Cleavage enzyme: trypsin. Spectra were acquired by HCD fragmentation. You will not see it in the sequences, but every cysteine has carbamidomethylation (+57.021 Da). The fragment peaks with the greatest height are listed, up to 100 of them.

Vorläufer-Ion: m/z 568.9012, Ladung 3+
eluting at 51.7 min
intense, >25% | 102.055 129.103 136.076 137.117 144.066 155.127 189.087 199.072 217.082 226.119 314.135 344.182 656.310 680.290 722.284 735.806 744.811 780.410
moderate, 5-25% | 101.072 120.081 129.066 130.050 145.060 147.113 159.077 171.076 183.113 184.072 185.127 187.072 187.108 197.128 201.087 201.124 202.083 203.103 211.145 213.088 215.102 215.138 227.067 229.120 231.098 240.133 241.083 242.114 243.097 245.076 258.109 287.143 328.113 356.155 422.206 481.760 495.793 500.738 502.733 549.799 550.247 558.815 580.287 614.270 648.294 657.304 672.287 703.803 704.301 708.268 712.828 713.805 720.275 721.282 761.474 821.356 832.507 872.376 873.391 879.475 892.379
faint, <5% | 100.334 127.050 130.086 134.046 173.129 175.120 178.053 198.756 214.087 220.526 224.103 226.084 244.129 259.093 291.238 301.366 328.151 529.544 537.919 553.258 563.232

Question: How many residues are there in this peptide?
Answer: 14 residues long.

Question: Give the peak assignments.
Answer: y1 147.113; y3 422.206; y5 656.310; y7 872.376; y8 2+ 500.738; y11 2+ 680.290; y12 2+ 744.811; b2 217.082; y1-H2O 129.103; y1-NH3 130.086; y10-NH3 2+ 614.270; y11-CH4SO 2+ 648.294; y12-H2O 2+ 735.806; b2-H2O 199.072; b3-H2O 328.113; a2 189.087; parent-NH3 3+ 563.232; immonium Q 101.072; immonium E 102.055; immonium F 120.081

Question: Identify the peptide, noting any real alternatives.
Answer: DTEDEDKSESFM(ox)QK
Certainty: 99%

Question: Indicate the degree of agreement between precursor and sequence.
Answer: The deviation from the calculated m/z of 568.9017 is -0.9 ppm.

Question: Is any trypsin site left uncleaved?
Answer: The chain stayed uncut after K7, which makes 1.

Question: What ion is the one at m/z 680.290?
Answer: For m/z 680.290, the assignment is y11 2+: the last 11 residues (DEDKSESFMQK), charge 2+.

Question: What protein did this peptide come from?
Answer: Hsp90 co-chaperone Cdc37-like 1 (CDC37L1, Q7L3B6), residues 148 to 161.